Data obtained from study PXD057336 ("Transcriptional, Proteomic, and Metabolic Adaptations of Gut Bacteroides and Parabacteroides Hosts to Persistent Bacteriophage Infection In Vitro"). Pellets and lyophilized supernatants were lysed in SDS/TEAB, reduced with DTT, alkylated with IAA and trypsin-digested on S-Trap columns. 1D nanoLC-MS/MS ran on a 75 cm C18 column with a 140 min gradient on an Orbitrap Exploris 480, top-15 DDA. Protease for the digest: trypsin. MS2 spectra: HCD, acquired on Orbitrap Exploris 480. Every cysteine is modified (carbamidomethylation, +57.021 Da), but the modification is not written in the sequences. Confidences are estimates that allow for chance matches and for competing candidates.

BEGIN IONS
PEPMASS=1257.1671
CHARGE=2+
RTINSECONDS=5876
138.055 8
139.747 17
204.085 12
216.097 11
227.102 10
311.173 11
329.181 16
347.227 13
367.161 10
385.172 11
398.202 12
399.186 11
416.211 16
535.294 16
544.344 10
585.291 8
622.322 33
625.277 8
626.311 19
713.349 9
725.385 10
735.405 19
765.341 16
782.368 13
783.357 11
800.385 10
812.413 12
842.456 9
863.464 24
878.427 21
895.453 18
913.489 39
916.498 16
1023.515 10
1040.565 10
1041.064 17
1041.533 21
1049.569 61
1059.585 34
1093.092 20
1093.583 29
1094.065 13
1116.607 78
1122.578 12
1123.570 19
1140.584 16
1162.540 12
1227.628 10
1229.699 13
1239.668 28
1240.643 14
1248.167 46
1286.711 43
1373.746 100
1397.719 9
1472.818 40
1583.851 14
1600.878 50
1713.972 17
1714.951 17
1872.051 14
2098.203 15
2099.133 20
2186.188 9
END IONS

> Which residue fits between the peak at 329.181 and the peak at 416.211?
The spacing comes out at 87.030. That corresponds to serine (S), residue mass 87.032.

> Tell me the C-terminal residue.
Lysine, K.

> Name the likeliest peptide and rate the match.
1) QSISPEGTIQVSGLGPVQLSGMTVK 99%

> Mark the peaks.
m/z 347.227: y3
m/z 535.294: y5
m/z 622.322: y6
m/z 735.405: y7
m/z 863.464: y8
m/z 1059.585: y10
m/z 1116.607: y11
m/z 1229.699: y12
m/z 1286.711: y13
m/z 1373.746: y14
m/z 1472.818: y15
m/z 1600.878: y16
m/z 1713.972: y17
m/z 1872.051: y19
m/z 1049.569: y21^2+
m/z 1093.092: y22^2+
m/z 216.097: b2
m/z 329.181: b3
m/z 416.211: b4
m/z 800.385: b8
m/z 1041.533: b10
m/z 1140.584: b11
m/z 1227.628: b12
m/z 1397.719: b14
m/z 1583.851: y16-17
m/z 1040.565: y21-18^2+
m/z 1041.064: y21-17^2+
m/z 311.173: b3-18
m/z 398.202: b4-18
m/z 399.186: b4-17
m/z 625.277: b6-17
m/z 782.368: b8-18
m/z 783.357: b8-17
m/z 895.453: b9-18
m/z 1023.515: b10-18
m/z 1122.578: b11-18
m/z 1123.570: b11-17
m/z 1248.167: precursor-18^2+
m/z 227.102: int PE
m/z 385.172: int PEGT
m/z 626.311: int PEGTIQ